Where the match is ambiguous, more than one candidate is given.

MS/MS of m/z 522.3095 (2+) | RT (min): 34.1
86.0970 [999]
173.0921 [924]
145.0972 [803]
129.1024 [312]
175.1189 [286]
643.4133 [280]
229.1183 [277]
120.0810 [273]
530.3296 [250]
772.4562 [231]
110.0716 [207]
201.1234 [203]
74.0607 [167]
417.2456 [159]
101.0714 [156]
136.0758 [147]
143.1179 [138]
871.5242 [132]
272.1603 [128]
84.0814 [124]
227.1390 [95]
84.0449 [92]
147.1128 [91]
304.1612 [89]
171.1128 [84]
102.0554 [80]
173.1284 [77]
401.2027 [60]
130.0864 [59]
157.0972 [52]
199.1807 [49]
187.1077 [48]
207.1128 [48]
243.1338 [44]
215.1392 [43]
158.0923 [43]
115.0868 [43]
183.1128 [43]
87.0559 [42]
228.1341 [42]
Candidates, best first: {"TAVEILLER": 0.99}
Modified residues: none; Theoretical neutral mass: 1042.6023 Da; Matched intensity: 74%; Bond coverage: 7 of 8; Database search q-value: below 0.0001; Protein's organism: Aliivibrio salmonicida; Precursor neutral mass: 1042.604 Da; Order not fixed by the main ion series: T1-A2
Assignments:
y1: 175.1189
y2: 304.1612
y3: 417.2456
y4: 530.3296
y5: 643.4133
y6: 772.4562
y7: 871.5242
b2: 173.0921
b3: 272.1603
b4: 401.2027
y1-NH3: 158.0923
a1: 74.0607
a2: 145.0972
int(AV-CO): 143.1179
int(AV): 171.1128
int(VE-CO): 201.1234
int(EI-CO): 215.1392
int(VE): 229.1183
int(EI): 243.1338
imm. E-H2O: 84.0449
imm. L/I: 86.0970
imm. E: 102.0554

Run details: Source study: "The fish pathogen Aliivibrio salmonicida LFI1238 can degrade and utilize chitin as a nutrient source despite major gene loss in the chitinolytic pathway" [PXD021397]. The sample material stems from Aliivibrio salmonicida LFI1238. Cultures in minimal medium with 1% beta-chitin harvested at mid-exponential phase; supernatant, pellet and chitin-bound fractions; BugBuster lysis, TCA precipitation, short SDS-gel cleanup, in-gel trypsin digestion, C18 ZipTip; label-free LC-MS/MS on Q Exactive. Sample conditions: strain: LFI1238; medium: minimal medium with 1% beta-chitin as sole carbon source; time: mid-exponential phase. The protease here was trypsin. Fragmentation: HCD; instrument: Q Exactive.